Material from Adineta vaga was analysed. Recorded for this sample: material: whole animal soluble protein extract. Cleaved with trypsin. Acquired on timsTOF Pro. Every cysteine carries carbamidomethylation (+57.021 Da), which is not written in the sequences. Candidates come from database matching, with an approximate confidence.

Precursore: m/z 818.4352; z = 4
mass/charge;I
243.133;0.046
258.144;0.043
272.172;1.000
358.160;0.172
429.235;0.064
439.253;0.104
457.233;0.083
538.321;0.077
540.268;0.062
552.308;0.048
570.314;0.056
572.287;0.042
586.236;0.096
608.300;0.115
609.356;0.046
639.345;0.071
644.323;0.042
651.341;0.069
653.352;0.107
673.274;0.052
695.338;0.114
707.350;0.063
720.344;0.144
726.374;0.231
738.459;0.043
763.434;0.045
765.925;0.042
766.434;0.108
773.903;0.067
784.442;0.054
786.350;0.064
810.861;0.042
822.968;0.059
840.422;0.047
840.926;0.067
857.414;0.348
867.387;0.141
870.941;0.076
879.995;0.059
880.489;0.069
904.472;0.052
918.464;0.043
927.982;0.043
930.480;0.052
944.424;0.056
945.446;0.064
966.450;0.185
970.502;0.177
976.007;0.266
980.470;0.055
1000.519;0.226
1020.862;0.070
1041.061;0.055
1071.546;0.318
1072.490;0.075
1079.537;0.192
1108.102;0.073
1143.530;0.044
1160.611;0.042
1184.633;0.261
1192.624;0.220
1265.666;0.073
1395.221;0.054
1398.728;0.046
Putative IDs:
1. LVEEHSGDVLLKPIIDVAGLDISHWFDPR 99%
Modifications: none
Chemical formula: C150H232N38O44
Calculated mass: 3269.7085 Da
Mass error: +1.0 ppm
Explained intensity: 57%
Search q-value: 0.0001
Measured neutral mass: 3269.712 Da
Stretches of unproven order: L1-H5, G7-D8, P13-I14, I15-D16, A18-I22, W25-D27, P28-R29
Peak annotations: 272.172 -> y2, 720.344 -> y5, 857.414 -> y6, 944.424 -> y7, 707.350 -> y12++, 870.941 -> y15++, 976.007 -> y17++, 608.300 -> b5, 695.338 -> b6, 867.387 -> b8, 966.450 -> b9, 1079.537 -> b10, 540.268 -> b10++, 1192.624 -> b11, 765.925 -> b14++, 879.995 -> b16++, 1000.519 -> b27+++, 918.464 -> y16-H2O++, 358.160 -> VEE internal, 429.235 -> LDIS internal, 439.253 -> PIID internal, 538.321 -> PIIDV internal, 586.236 -> HWFD internal, 609.356 -> PIIDVA internal, 880.489 -> b16++ M+1